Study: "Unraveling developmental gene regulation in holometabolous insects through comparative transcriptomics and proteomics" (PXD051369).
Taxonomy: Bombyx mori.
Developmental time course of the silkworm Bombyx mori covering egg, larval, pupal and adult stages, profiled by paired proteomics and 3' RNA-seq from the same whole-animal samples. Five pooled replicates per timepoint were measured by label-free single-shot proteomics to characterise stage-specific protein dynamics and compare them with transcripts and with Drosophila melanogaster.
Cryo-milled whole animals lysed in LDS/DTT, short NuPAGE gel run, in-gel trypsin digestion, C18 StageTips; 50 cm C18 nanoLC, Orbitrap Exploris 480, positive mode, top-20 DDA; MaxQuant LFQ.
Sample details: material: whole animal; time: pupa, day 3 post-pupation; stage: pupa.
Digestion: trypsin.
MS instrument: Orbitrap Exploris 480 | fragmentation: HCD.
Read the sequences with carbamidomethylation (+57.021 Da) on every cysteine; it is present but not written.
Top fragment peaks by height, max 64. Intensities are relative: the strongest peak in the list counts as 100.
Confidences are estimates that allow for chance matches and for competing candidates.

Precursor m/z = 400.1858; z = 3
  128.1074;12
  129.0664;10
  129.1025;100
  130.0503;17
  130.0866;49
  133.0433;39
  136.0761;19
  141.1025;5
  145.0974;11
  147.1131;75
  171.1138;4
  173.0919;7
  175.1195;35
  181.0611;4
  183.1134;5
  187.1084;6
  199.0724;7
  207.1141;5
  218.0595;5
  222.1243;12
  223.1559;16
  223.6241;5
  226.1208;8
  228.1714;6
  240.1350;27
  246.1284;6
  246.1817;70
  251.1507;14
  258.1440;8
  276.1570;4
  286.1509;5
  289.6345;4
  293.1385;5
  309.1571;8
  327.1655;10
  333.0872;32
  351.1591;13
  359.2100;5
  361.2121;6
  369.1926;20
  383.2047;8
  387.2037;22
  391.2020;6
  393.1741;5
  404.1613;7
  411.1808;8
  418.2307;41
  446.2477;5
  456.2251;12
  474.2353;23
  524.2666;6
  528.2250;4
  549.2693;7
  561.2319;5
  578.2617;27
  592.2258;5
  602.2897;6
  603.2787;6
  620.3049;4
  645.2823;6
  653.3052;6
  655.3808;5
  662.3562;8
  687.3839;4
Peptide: EKFSECGDVK (confidence 99%)
Modified residues: only the fixed ones | Precursor error: +1.7 ppm | Backbone bonds with an ion: 6 of 9 | Measured neutral mass: 1197.536 Da | Order not fixed by the main ion series: E1-K2, F3-E5
Explained peaks:
  128.1074;12 [?]
  129.0664;10 [?]
  129.1025;100 [y1-H2O]
  130.0503;17 [?]
  130.0866;49 [y1-NH3]
  133.0433;39 [imm C(cam)]
  136.0761;19 [?]
  141.1025;5 [?]
  145.0974;11 [?]
  147.1131;75 [y1]
  171.1138;4 [?]
  173.0919;7 [?]
  175.1195;35 [?]
  181.0611;4 [?]
  183.1134;5 [?]
  187.1084;6 [?]
  199.0724;7 [?]
  207.1141;5 [?]
  218.0595;5 [?]
  222.1243;12 [?]
  223.1559;16 [?]
  223.6241;5 [?]
  226.1208;8 [?]
  228.1714;6 [y2-H2O]
  240.1350;27 [b2-H2O]
  246.1284;6 [?]
  246.1817;70 [y2]
  251.1507;14 [?]
  258.1440;8 [b2]
  276.1570;4 [?]
  286.1509;5 [?]
  289.6345;4 [y5++]
  293.1385;5 [?]
  309.1571;8 [?]
  327.1655;10 [?]
  333.0872;32 [internal-CGD]
  351.1591;13 [?]
  359.2100;5 [?]
  361.2121;6 [y3]
  369.1926;20 [?]
  383.2047;8 [?]
  387.2037;22 [b3-H2O]
  391.2020;6 [?]
  393.1741;5 [?]
  404.1613;7 [?]
  411.1808;8 [?]
  418.2307;41 [y4]
  446.2477;5 [?]
  456.2251;12 [?]
  474.2353;23 [b4-H2O]
  524.2666;6 [?]
  528.2250;4 [?]
  549.2693;7 [?]
  561.2319;5 [y5-NH3]
  578.2617;27 [y5]
  592.2258;5 [?]
  602.2897;6 [?]
  603.2787;6 [b5-H2O]
  620.3049;4 [?]
  645.2823;6 [?]
  653.3052;6 [?]
  655.3808;5 [?]
  662.3562;8 [?]
  687.3839;4 [?]